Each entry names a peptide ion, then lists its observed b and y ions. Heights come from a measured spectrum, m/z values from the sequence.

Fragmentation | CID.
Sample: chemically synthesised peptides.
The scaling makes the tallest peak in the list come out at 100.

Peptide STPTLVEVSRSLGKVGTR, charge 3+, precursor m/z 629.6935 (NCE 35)
```text
849.997 100.0 (y_16^2)
694.404 21.1 (y_13^2)
750.946 14.6 (y_14^2)
801.470 11.0 (y_15^2)
617.373 9.0 (y_6)
644.870 6.8 (y_12^2)
806.457 5.6 (b_16^2)
580.349 3.3 (y_11^2)
432.257 3.3 (y_4)
530.815 2.1 (y_10^2)
487.299 1.7 (y_9^2)
333.188 1.7 (y_3)
777.946 1.5 (b_15^2)
817.489 1.4 (y_8)
728.383 1.1 (b_7)
728.412 1.1 (b_14^2)
189.087 1.1 (b_2)
309.190 0.9 (y_6^2)
635.854 0.8 (b_12^2)
730.457 0.7 (y_7)
579.312 0.7 (b_11^2)
500.271 0.7 (b_5)
599.340 0.7 (b_6)
560.352 0.5 (y_5)
1157.616 0.4 (b_11)
1270.700 0.4 (b_12)
365.732 0.4 (y_7^2)
409.248 0.4 (y_8^2)
856.981 0.4 (b_17^2)
827.451 0.4 (b_8)
280.679 0.3 (y_5^2)
387.187 0.3 (b_4)
664.364 0.2 (b_13^2)
1327.722 0.2 (b_13)
1070.584 0.2 (b_10)
914.483 0.1 (b_9)
276.167 0.1 (y_2)
900.521 0.1 (y_17^2)
1159.691 0.1 (y_11)
286.140 0.1 (b_3)
216.632 0.1 (y_4^2)
973.590 0.1 (y_9)
1288.733 0.1 (y_12)
```

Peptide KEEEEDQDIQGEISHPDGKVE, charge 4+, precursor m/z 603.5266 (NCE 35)
```text
648.315 100.0 (y_12^2)
584.286 77.9 (y_11^2)
558.738 32.0 (b_9^2)
622.768 27.8 (b_10^2)
1003.385 27.6 (b_8)
432.546 22.4 (y_12^3)
762.370 20.6 (y_14^2)
502.196 16.3 (b_8^2)
704.857 15.0 (y_13^2)
470.240 12.6 (y_13^3)
555.775 10.9 (y_10^2)
434.712 9.6 (y_8^2)
391.196 9.0 (y_7^2)
491.254 8.9 (y_9^2)
1116.469 8.7 (b_9)
815.858 8.0 (b_14^2)
645.273 6.9 (b_5)
551.269 6.1 (y_15^3)
760.300 5.8 (b_6)
516.230 5.5 (b_4)
651.278 4.9 (b_11^2)
761.668 4.8 (y_20^3)
715.799 4.3 (b_12^2)
888.358 4.2 (b_7)
589.927 4.0 (b_15^3)
772.342 3.9 (b_13^2)
547.272 3.2 (y_5)
444.683 3.1 (b_7^2)
644.325 2.9 (y_6)
387.187 2.5 (b_3)
508.583 2.1 (y_14^3)
718.654 1.9 (y_19^3)
322.666 1.7 (y_6^2)
323.140 1.7 (b_5^2)
632.625 1.6 (y_17^3)
826.400 1.5 (y_15^2)
722.326 1.4 (b_19^3)
990.427 1.3 (b_17^2)
781.384 1.3 (y_7)
675.640 1.3 (y_18^3)
884.387 1.1 (b_15^2)
258.145 0.8 (b_2)
247.129 0.7 (y_2)
660.620 0.7 (b_17^3)
432.245 0.7 (y_4)
389.860 0.7 (y_11^3)
622.278 0.6 (b_16^3)
981.500 0.4 (y_9)
883.913 0.4 (y_16^2)
868.416 0.4 (y_8)
375.224 0.4 (y_3)
261.133 0.4 (y_7^3)
948.435 0.3 (y_17^2)
274.140 0.2 (y_5^2)
932.913 0.2 (b_16^2)
290.143 0.2 (y_8^3)
1077.477 0.2 (y_19^2)
1132.519 0.1 (b_20^2)
194.097 0.1 (b_3^2)
1244.528 0.1 (b_10)
1018.938 0.1 (b_18^2)
1430.592 0.1 (b_12)
1110.543 0.1 (y_10)
1082.985 0.1 (b_19^2)
188.116 0.1 (y_3^2)
1012.956 0.1 (y_18^2)
1141.998 0.1 (y_20^2)
1167.564 0.1 (y_11)
```

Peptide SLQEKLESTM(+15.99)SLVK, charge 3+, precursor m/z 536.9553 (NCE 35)
```text
704.871 100.0 (y_12^2)
640.842 18.3 (y_11^2)
201.123 7.5 (b_2)
414.727 7.2 (b_7^2)
781.412 6.1 (y_7)
731.877 5.6 (b_13^2)
458.225 3.6 (b_4)
458.243 3.6 (b_8^2)
391.210 2.8 (y_7^2)
446.297 2.2 (y_4)
699.404 2.1 (b_6)
576.321 2.1 (y_10^2)
828.446 2.1 (b_7)
682.342 1.9 (b_12^2)
694.380 1.8 (y_6)
593.333 1.8 (y_5)
329.182 1.4 (b_3)
508.767 1.2 (b_9^2)
910.455 1.2 (y_8)
586.320 1.1 (b_5)
246.181 0.9 (y_2)
582.284 0.9 (b_10^2)
359.265 0.9 (y_3)
761.413 0.9 (y_13^2)
455.731 0.8 (y_8^2)
350.205 0.7 (b_6^2)
625.800 0.4 (b_11^2)
347.694 0.3 (y_6^2)
915.478 0.2 (b_8)
1023.539 0.2 (y_9)
1016.526 0.1 (b_9)
1250.593 0.1 (b_11)
1280.677 0.1 (y_11)
1163.561 0.1 (b_10)
180.136 0.1 (y_3^2)
```

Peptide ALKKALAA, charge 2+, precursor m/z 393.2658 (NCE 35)
```text
601.403 100.0 (y_6)
348.742 72.2 (b_7^2)
512.355 65.3 (b_5)
357.747 63.0 (y_7^2)
185.128 52.9 (b_2)
625.440 31.4 (b_6)
301.205 25.0 (y_6^2)
473.308 24.6 (y_5)
313.223 18.6 (b_3)
161.092 17.2 (y_2)
696.477 13.2 (b_7)
441.318 10.6 (b_4)
345.213 4.3 (y_4)
274.176 3.5 (y_3)
714.487 1.8 (y_7)
237.158 0.6 (y_5^2)
221.163 0.1 (b_4^2)
```

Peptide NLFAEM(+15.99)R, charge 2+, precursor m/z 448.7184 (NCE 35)
```text
669.302 100.0 (y_5)
522.234 32.1 (y_4)
228.134 27.0 (b_2)
375.203 20.9 (b_3)
391.697 4.2 (y_6^2)
322.154 3.5 (y_2)
335.155 2.5 (y_5^2)
575.282 1.3 (b_5)
175.119 0.9 (y_1)
722.318 0.8 (b_6)
782.387 0.3 (y_6)
```

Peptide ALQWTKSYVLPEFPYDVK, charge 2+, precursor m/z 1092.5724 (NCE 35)
```text
994.488 100.0 (y_8)
1190.657 49.7 (b_10)
1456.736 30.6 (y_12)
1107.572 27.4 (y_9)
1206.641 18.9 (y_10)
621.324 17.3 (y_5)
1938.964 16.3 (b_16)
768.393 15.9 (y_6)
1563.821 15.1 (b_13)
1077.573 14.8 (b_9)
1369.704 12.8 (y_11)
1416.752 9.4 (b_12)
1584.831 8.3 (y_13)
600.314 7.4 (b_5)
1685.879 6.4 (y_14)
936.483 6.4 (y_15^2)
815.441 6.3 (b_7)
978.504 6.2 (b_8)
499.266 3.1 (b_4)
728.409 2.5 (b_6)
897.435 2.5 (y_7)
1871.958 2.3 (y_15)
843.443 2.0 (y_14^2)
1057.054 1.4 (y_17^2)
1287.710 1.3 (b_11)
1019.520 1.3 (b_17^2)
792.919 1.2 (y_13^2)
524.271 1.2 (y_4)
1823.937 0.9 (b_15)
361.208 0.9 (y_3)
313.187 0.6 (b_3)
554.290 0.4 (y_9^2)
1660.873 0.4 (b_14)
782.414 0.3 (b_13^2)
969.985 0.3 (b_16^2)
912.472 0.3 (b_15^2)
539.290 0.2 (b_9^2)
685.356 0.2 (y_11^2)
708.880 0.2 (b_12^2)
644.358 0.1 (b_11^2)
```

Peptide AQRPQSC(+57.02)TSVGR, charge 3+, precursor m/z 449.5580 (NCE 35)
```text
574.285 100.0 (y_10^2)
519.289 56.2 (y_5)
414.693 51.0 (b_7^2)
418.241 42.7 (y_4)
465.217 32.4 (b_8^2)
496.235 29.5 (y_9^2)
356.204 19.1 (b_3)
331.209 18.4 (y_3)
200.103 17.6 (b_2)
291.161 13.8 (b_5^2)
581.315 12.8 (b_5)
383.679 12.5 (y_7^2)
334.677 11.5 (b_6^2)
340.163 11.3 (y_6^2)
638.315 9.9 (y_11^2)
508.733 9.6 (b_9^2)
232.140 9.5 (y_2)
766.351 8.8 (y_7)
679.319 8.7 (y_6)
668.347 7.1 (b_6)
558.267 5.5 (b_10^2)
260.148 3.9 (y_5^2)
828.378 3.7 (b_7)
166.108 3.1 (y_3^2)
209.624 1.7 (y_4^2)
175.119 1.5 (y_1)
929.426 1.0 (b_8)
227.132 0.8 (b_4^2)
894.410 0.3 (y_8)
453.257 0.2 (b_4)
178.606 0.1 (b_3^2)
```

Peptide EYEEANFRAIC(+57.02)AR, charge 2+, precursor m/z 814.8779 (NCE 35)
```text
750.357 100.0 (y_12^2)
604.304 86.1 (y_10^2)
539.782 85.8 (y_9^2)
590.308 34.9 (y_5)
1454.637 17.5 (b_12)
406.187 13.9 (y_3)
1223.569 13.7 (b_10)
519.271 12.9 (y_4)
1039.448 11.0 (b_8)
668.825 10.0 (y_11^2)
1110.485 4.7 (b_9)
1383.600 4.2 (b_11)
504.264 4.1 (y_8^2)
447.242 4.0 (y_7^2)
736.278 3.7 (b_6)
293.113 2.9 (b_2)
422.156 2.5 (b_3)
520.228 2.3 (b_8^2)
746.409 2.3 (y_6)
893.477 2.3 (y_7)
551.198 2.2 (b_4)
622.235 2.0 (b_5)
1078.557 1.7 (y_9)
246.156 1.7 (y_2)
612.288 1.6 (b_10^2)
1207.600 1.5 (y_10)
883.347 1.5 (b_7)
692.304 1.2 (b_11^2)
1336.643 0.9 (y_11)
1499.706 0.7 (y_12)
1007.520 0.7 (y_8)
```

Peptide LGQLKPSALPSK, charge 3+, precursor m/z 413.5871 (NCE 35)
```text
563.335 100.0 (y_11^2)
534.824 51.3 (y_10^2)
470.795 29.6 (y_9^2)
331.198 22.7 (y_3)
350.205 21.4 (y_7^2)
699.404 15.9 (y_7)
299.171 14.9 (b_3)
171.113 14.6 (b_2)
795.472 5.8 (b_8)
540.350 4.4 (b_5)
444.282 3.4 (y_4)
270.679 2.9 (b_5^2)
515.319 2.8 (y_5)
602.351 2.7 (y_6)
454.782 1.9 (b_9^2)
908.556 1.6 (b_9)
166.102 1.5 (y_3^2)
222.644 1.1 (y_4^2)
147.113 1.1 (y_1)
234.145 1.0 (y_2)
546.824 0.7 (b_11^2)
319.205 0.7 (b_6^2)
362.721 0.6 (b_7^2)
827.499 0.6 (y_8)
724.435 0.5 (b_7)
503.308 0.3 (b_10^2)
940.583 0.2 (y_9)
258.163 0.1 (y_5^2)
637.403 0.1 (b_6)
412.255 0.1 (b_4)
```